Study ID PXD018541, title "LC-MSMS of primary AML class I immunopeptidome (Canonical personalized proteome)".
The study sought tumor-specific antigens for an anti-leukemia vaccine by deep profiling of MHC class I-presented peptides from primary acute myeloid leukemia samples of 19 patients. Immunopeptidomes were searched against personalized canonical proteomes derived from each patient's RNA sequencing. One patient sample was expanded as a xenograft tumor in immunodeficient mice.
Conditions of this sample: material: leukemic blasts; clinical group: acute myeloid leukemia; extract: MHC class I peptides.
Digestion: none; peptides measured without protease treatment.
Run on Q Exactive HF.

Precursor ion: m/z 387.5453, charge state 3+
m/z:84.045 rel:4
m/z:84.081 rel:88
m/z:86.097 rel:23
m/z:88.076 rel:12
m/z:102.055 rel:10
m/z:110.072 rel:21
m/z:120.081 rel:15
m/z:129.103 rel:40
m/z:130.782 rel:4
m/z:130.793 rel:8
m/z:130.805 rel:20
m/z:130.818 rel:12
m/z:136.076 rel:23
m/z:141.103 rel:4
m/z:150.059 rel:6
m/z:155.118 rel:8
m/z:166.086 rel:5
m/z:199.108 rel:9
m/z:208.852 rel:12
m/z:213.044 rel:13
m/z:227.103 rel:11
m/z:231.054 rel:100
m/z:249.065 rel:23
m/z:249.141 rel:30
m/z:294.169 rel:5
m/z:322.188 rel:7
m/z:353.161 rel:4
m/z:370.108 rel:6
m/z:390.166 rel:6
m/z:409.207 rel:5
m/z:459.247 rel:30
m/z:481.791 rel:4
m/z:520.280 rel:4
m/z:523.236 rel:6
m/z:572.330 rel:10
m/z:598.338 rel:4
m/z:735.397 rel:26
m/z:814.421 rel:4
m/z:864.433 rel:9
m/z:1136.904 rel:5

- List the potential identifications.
  KAPEYLHRF
Confidence: 0.99

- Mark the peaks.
  84.081: imm(K-NH3)
459.247: y3
735.397: y5
86.097: imm(L/I)
136.076: imm(Y)
110.072: imm(H)
120.081: imm(F)
572.330: y4
102.055: imm(E)
864.433: y6
322.188: y2
390.166: int. PEY
166.086: y1
409.207: b4-NH3
84.045: imm(E-H2O)

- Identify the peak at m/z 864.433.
  Peak at m/z 864.433, assigned y6: the last 6 residues (EYLHRF), charge 1+.